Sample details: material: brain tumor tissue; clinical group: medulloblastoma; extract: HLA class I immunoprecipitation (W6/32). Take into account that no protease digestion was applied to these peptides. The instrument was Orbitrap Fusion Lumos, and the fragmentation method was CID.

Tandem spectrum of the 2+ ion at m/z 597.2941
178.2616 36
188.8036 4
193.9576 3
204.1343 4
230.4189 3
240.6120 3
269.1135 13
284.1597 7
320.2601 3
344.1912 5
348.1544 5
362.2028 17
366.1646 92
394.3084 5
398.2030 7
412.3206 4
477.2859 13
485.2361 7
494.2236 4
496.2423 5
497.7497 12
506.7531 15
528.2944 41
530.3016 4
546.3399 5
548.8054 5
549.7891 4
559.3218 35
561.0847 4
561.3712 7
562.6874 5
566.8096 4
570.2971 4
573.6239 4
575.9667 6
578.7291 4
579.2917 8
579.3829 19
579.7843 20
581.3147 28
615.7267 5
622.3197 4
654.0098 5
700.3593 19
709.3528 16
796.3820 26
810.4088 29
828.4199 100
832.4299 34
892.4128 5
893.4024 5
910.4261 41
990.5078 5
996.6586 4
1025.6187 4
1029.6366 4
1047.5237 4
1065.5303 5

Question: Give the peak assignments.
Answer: y2 269.11, y3 366.16, y4 494.22, y5 622.32, y6 709.35, y7 796.38, y8 910.43, b3 284.16, b4 398.20, b5 485.24, b7 700.36, b8 828.42, b10++ 506.75, y3-H2O 348.15, y8-H2O 892.41, y8-NH3 893.40, y9-H2O++ 496.24, b8-H2O 810.41, b10-H2O++ 497.75, int SKQ 344.19

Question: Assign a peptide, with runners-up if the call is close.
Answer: {"SPVNSSKQPSY": 0.99}